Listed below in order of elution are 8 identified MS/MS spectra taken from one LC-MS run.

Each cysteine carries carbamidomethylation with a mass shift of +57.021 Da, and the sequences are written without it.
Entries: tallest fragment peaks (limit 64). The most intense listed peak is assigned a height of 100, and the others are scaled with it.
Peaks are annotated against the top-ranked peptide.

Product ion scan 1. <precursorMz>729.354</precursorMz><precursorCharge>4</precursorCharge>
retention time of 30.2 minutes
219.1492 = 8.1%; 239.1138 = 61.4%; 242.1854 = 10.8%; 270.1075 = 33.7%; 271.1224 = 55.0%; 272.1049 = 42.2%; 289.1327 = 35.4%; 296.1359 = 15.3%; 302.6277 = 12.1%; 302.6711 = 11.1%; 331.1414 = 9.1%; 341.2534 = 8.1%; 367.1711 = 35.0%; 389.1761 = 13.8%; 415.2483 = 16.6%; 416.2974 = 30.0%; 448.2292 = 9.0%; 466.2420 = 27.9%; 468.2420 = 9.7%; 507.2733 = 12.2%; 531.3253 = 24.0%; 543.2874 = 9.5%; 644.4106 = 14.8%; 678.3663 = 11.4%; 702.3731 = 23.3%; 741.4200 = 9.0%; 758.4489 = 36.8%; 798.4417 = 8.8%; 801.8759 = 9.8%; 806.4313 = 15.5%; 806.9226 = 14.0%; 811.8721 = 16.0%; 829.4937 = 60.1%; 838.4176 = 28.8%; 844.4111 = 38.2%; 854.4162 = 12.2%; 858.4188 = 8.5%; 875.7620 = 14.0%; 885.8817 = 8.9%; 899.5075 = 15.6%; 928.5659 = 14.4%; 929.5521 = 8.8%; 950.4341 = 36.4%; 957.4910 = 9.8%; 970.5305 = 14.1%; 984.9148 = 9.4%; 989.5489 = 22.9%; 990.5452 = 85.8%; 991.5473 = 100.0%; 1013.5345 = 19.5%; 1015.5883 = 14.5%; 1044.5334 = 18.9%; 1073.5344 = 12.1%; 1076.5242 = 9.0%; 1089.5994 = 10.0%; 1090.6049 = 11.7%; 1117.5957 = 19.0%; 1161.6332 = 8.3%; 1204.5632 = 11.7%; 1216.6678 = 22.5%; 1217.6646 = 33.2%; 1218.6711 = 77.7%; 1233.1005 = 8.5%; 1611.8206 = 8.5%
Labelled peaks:
y7 829.49
b2-H2O 271.12
b2-NH3 272.10
y6 758.45
b2 289.13
internal PGD 270.11
y3 416.30
y15++ 838.42
y4 531.33
y19-CH4SO++ 1044.53
y7++ 415.25
b15++ 811.87
y5 644.41
y9 1015.59
y8 928.57
y24+++ 875.76
b18-NH3++ 984.91
y6-NH3 741.42
y19++ 1076.52
Shortlist:
1. CKPGDFGPELHPETGM[Oxidation]ESVANIDKLR isolated at M+1 0.90

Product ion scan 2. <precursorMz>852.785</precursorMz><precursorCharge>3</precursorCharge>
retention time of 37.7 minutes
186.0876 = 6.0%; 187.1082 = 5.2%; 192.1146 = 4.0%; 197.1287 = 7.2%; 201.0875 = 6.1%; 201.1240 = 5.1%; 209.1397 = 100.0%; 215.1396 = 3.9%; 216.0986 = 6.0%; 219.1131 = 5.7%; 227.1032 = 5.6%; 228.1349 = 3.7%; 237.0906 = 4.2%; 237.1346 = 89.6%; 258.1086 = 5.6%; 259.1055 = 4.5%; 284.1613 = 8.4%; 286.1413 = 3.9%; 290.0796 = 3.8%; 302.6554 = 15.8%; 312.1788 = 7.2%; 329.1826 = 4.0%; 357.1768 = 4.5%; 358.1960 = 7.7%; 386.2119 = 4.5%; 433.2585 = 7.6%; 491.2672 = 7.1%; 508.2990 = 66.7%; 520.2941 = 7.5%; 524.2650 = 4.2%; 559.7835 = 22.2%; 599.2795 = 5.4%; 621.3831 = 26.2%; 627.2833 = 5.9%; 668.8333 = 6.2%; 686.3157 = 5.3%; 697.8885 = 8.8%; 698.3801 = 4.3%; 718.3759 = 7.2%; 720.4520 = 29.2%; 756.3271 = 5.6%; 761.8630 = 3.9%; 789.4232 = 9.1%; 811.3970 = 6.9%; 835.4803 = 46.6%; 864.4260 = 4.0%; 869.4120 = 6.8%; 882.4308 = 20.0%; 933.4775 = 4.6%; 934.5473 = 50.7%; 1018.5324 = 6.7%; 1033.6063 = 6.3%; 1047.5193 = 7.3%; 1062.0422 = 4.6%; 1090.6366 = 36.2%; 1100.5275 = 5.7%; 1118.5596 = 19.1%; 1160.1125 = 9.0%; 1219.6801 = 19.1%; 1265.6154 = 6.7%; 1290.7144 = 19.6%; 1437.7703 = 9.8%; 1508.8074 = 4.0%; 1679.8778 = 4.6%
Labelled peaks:
a2 209.14
b2 237.13
y4 508.30
y8 934.55
y7 835.48
y10 1090.64
y6 720.45
y5 621.38
b12++ 559.78
y12 1290.71
y11 1219.68
b12 1118.56
y13 1437.77
b8 789.42
y23++ 1160.11
internal PVS 284.16
b4 433.26
b5 520.29
b11 1047.52
y2 312.18
internal VP 197.13
y4-NH3 491.27
b17++ 811.40
b13 1265.62
y20++ 1018.53
y9 1033.61
b14++ 668.83
internal AE 201.09
internal NA 186.09
internal ASG 216.10
internal AF 219.11
internal AEG 258.11
internal VS 187.11
y16 1679.88
y21++ 1062.04
b10 933.48
internal SGN 259.11
b8-H2O++ 386.21
internal SPTA 357.18
b11++ 524.27
y14 1508.81
b16++ 761.86
internal SPT 286.14
Shortlist:
1. HVPVSPTASGNAFAEGVVDVLPVHR isolated at M+1 0.99

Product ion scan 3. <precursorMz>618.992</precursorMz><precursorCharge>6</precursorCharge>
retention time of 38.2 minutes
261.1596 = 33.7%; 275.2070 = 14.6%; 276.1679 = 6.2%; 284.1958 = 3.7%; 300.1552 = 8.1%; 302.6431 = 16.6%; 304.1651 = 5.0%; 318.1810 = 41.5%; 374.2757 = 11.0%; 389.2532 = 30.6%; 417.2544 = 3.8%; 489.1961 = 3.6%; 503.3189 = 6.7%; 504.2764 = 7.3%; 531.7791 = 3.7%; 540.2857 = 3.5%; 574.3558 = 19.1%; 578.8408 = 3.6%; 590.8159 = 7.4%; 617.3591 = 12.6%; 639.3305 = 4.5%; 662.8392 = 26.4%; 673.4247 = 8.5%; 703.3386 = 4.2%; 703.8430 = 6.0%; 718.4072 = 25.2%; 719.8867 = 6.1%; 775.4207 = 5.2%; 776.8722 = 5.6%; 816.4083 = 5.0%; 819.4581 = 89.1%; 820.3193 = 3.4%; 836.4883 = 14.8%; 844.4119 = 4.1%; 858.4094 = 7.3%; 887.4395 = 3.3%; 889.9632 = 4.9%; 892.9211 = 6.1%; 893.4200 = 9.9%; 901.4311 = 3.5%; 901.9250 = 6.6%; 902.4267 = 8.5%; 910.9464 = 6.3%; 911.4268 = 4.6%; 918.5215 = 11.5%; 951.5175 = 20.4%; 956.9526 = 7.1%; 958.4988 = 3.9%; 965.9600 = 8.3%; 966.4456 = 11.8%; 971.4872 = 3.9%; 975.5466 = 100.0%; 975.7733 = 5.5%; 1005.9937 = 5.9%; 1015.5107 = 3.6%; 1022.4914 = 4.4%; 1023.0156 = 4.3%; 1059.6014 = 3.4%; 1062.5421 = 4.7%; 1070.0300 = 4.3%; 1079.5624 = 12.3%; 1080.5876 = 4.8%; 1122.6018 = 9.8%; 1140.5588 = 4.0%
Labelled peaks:
y7-NH3 819.46
y12++ 662.84
y8 951.52
y5 574.36
y7 836.49
y2 275.21
y9 1079.56
y3 374.28
y6 673.42
internal VAE 300.16
y10++ 590.82
y4 503.32
b18-H2O++ 1005.99
b16++ 889.96
y9-NH3 1062.54
b19-H2O++ 1070.03
b17++ 971.49
b3 284.20
y9-NH3++ 531.78
y9++ 540.29
Shortlist:
1. LIGTASTTKHENLHQFYSQLIGSTQDYVAEVKK isolated at M+2 0.90

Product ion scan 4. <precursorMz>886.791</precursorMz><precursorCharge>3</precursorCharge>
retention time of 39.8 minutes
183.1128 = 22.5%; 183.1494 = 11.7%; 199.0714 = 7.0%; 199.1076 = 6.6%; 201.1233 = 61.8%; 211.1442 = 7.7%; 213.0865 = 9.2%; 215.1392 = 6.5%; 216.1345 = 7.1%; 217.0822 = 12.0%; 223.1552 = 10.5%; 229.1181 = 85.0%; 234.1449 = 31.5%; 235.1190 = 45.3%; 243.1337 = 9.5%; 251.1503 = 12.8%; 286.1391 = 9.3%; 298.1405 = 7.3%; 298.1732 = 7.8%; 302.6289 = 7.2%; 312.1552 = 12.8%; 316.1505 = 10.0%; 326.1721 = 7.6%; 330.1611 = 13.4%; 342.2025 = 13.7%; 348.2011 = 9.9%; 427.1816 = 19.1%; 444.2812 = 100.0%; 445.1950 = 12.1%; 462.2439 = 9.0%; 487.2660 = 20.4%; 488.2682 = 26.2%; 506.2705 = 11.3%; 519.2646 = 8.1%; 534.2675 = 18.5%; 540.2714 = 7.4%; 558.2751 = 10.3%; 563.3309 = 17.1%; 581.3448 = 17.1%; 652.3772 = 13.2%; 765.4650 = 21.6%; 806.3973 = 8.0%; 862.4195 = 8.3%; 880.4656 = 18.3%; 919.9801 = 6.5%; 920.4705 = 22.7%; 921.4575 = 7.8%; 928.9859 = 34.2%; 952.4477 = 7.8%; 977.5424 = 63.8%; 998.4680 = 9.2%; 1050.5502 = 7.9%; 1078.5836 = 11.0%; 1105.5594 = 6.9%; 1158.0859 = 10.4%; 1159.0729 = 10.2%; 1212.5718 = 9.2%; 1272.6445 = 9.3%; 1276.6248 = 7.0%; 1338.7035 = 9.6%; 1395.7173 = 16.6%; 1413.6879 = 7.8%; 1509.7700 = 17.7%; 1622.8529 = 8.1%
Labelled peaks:
y4 444.28
b2 229.12
y9 977.54
a2 201.12
internal PH 235.12
y17++ 928.99
y2 234.14
y17-NH3++ 920.47
y7 765.47
internal PDLAH 534.27
y16++ 880.47
y14 1509.77
y5-H2O 563.33
y5 581.34
y13 1395.72
b3 342.20
y6 652.38
internal HL 251.15
internal DLSE 445.20
internal SE 217.08
internal PI-CO 183.15
y10 1078.58
internal HL-CO 223.16
y21++ 1158.09
b5 558.28
internal DLS 316.15
internal PHL 348.20
y12 1338.70
internal EL 243.13
internal PD 213.09
internal PHLN 462.24
internal PHLNG 519.26
y15 1622.85
internal PI 211.14
internal PDL 326.17
b5-H2O 540.27
internal DLS-H2O 298.14
y2-H2O 216.13
internal SE-H2O 199.07
y20-H2O++ 1105.56
internal TP 199.11
internal EL-CO 215.14
y17-H2O++ 919.98
Shortlist:
1. IDLSELEPHLNGPYTPDLAHPISK isolated at M+2 0.99

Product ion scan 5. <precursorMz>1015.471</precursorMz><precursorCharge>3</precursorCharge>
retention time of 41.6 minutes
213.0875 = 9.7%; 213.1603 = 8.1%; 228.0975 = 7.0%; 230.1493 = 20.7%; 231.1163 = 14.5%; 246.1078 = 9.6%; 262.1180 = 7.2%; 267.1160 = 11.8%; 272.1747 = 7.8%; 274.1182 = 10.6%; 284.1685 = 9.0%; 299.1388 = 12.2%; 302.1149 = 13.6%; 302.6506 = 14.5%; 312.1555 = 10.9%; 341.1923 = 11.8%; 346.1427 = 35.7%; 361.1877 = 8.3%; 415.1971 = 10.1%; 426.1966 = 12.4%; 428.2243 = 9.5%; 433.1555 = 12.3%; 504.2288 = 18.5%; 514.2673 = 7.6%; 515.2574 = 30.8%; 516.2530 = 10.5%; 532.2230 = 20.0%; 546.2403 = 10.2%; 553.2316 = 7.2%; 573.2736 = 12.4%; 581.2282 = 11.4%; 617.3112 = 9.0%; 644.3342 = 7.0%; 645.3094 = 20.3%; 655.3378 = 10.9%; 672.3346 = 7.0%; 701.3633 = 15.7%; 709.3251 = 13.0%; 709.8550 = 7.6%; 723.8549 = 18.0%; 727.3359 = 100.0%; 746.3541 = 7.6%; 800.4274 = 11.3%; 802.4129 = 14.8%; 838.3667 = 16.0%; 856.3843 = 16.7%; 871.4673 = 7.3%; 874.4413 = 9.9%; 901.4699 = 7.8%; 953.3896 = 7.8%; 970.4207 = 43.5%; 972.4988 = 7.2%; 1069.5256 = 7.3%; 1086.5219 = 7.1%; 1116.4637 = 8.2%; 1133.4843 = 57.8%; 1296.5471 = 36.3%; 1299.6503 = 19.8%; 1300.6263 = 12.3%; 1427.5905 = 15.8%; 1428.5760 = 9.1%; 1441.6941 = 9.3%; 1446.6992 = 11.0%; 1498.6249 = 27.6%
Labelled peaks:
y7 727.34
y10 1133.48
y9 970.42
y11 1296.55
b3 346.14
y5 515.26
y13 1498.62
internal TK 230.15
b5 645.31
b4 532.22
b11 1299.65
a4 504.23
b12++ 723.85
y8 856.38
y8-H2O 838.37
y12 1427.59
b2 231.12
internal DW 302.11
y7-H2O 709.33
internal PDVN 426.20
internal MDW 433.16
y3 341.19
internal PDSSGH 581.23
b12 1446.70
internal PDV 312.16
internal DW-CO 274.12
internal MDWI 546.24
internal DWI 415.20
b7 874.44
internal PD 213.09
y4 428.22
y2 284.17
a5 617.31
internal VNF 361.19
y10-NH3 1116.46
y9-NH3 953.39
b6 746.35
internal NF 262.12
b9 1086.52
internal PDVNFV 672.33
Shortlist:
1. VMDWITKPDVNFVAMYYNEPDSSGHK isolated at M+1 0.99

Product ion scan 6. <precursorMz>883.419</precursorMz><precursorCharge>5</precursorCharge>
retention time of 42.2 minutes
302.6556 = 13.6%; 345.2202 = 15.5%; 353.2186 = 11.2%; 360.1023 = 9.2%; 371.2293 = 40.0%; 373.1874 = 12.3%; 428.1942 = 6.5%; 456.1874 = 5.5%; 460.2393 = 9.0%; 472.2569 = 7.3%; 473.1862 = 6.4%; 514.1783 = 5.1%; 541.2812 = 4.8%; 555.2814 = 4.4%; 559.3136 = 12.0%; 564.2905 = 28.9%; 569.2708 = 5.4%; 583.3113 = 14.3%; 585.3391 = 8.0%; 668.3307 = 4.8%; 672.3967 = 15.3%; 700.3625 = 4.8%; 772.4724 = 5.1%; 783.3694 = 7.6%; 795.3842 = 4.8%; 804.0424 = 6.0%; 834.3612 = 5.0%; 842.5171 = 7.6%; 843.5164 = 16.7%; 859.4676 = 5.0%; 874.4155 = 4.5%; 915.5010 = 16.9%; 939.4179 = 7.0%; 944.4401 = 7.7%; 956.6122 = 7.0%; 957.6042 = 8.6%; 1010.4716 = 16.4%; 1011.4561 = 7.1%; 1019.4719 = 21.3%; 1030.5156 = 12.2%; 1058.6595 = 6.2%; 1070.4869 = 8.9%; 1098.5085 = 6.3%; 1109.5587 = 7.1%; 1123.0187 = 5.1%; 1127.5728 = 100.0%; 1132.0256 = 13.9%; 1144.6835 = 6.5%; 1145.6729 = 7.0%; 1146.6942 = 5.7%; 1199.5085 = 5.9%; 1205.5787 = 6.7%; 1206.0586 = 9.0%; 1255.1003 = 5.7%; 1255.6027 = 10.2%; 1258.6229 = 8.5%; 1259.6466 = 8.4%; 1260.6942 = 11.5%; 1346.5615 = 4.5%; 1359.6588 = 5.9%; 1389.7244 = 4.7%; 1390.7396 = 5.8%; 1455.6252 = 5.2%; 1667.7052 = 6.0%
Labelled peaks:
y10 1127.57
b3 371.23
y10++ 564.29
b18++ 1019.47
y8 915.50
b18-H2O++ 1010.47
y6 672.40
b5 583.31
b20++ 1132.03
internal PQF 373.19
y9 1030.52
y5 559.31
b3-H2O 353.22
b22++ iso1 1255.60
internal DED 360.10
y4 460.24
y11 1258.62
internal PQFVI 585.34
internal PQFV 472.26
y10-H2O 1109.56
b21++ 1205.58
internal IDED 473.19
b21+++ 804.04
y12 1359.66
b22++ 1255.10
internal PDGW 456.19
internal PDGWL 569.27
b20-H2O++ 1123.02
b7 795.38
internal PQFVID 700.36
y10-H2O++ 555.28
Shortlist:
1. EKIPDPDAKKPDDWDESAPQFVIDEDATMPDGWLVDTPK isolated at M+2 0.90

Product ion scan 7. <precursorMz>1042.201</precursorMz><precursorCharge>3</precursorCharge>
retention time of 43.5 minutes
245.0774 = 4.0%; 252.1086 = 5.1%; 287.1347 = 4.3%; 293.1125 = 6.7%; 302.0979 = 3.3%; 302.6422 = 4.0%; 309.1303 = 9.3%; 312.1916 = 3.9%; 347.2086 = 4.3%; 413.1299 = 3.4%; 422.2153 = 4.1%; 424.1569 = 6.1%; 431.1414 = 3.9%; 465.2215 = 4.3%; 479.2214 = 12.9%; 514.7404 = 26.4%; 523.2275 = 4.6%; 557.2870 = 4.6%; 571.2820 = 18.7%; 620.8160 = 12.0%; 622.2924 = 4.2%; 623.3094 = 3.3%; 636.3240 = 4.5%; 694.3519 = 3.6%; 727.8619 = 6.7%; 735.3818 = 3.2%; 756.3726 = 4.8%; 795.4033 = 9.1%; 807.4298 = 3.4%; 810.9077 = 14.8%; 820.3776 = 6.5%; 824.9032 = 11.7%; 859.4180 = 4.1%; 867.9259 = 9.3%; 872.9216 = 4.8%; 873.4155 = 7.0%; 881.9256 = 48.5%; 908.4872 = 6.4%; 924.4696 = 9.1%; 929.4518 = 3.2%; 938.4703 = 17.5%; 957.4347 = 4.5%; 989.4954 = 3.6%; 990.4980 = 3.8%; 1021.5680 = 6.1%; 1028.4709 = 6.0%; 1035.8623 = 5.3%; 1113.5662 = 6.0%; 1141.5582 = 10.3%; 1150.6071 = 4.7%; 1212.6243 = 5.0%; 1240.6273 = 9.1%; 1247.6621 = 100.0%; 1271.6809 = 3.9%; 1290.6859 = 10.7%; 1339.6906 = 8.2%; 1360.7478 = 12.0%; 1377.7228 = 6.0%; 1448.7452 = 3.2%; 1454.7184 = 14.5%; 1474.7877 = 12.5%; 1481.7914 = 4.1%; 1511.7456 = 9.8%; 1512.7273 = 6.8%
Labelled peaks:
y11 1247.66
b16++ 881.93
b9++ 514.74
b10++ 571.28
b17++ 938.47
b13 1454.72
b8++ 479.22
y13 1474.79
y12 1360.75
b11++ 620.82
b15++ 824.90
b10 1141.56
b14 1511.75
internal GHN 309.13
b11 1240.63
y7 795.40
b12 1339.69
b16-NH3++ 873.42
b13++ 727.86
b7 820.38
y8 908.49
internal DGHN 424.16
y9 1021.57
a10 1113.57
b9 1028.47
parent-NH3+++ 1035.86
internal HN 252.11
a11 1212.62
b14++ 756.37
b16-H2O++ 872.92
y10 1150.61
b8 957.43
internal GHNI 422.22
y6 694.35
y27+++ 989.50
y5 623.31
Shortlist:
1. RVEAFGCHAIVVDGHNIPELLTAFETAR isolated at M+2 0.99

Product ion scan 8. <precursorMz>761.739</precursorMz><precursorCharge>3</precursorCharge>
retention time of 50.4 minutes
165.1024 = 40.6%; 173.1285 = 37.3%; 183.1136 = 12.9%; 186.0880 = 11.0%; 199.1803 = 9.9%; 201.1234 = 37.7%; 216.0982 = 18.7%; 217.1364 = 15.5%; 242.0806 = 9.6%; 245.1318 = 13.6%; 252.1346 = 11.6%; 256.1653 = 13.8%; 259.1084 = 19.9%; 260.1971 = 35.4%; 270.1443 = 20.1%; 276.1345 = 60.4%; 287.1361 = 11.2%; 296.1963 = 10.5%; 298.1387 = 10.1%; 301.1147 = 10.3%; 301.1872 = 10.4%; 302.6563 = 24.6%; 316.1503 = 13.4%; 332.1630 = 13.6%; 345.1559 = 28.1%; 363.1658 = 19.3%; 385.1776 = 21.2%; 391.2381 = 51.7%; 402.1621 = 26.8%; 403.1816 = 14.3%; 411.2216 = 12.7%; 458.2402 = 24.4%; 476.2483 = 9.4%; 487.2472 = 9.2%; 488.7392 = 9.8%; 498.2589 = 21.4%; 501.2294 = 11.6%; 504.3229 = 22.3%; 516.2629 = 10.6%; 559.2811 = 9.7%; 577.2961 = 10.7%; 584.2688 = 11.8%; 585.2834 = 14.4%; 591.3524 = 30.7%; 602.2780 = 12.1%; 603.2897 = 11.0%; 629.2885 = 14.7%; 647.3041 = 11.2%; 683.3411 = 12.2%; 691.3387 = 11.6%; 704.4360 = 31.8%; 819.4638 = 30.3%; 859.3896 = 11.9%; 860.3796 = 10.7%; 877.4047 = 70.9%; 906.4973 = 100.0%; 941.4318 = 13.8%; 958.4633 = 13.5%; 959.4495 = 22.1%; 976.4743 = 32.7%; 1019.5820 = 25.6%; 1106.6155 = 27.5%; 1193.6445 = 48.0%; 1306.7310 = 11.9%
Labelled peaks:
y8 906.50
b8 877.40
b2 276.13
y3 391.24
y11 1193.64
internal SI 201.12
internal SI-CO 173.13
y2 260.20
b9 976.47
y6 704.44
y5 591.35
y7 819.46
b3-H2O 345.16
y10 1106.62
internal TNAD 402.16
y9 1019.58
b4-H2O 458.24
y4 504.32
b9-NH3 959.45
b2-NH3 259.11
b3 363.17
internal QS 216.10
internal IM-CO 217.14
internal SLSD 403.18
internal SIM 332.16
internal IM 245.13
b9-H2O 958.46
internal LSD 316.15
internal SI-H2O 183.11
y12 1306.73
b8-H2O 859.39
b6 691.34
internal TNA 287.14
internal NA 186.09
b5 577.30
b8-NH3 860.38
internal NAD 301.11
internal LSD-H2O 298.14
b4 476.25
Shortlist:
1. FQSITNADVLSSLSDLSIMIK isolated at M+1 0.99

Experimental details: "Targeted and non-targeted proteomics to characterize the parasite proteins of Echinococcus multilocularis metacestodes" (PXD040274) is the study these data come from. The sample analysed here came from Echinococcus multilocularis. The peptides come from proteins digested with trypsin. Fragmentation used: HCD.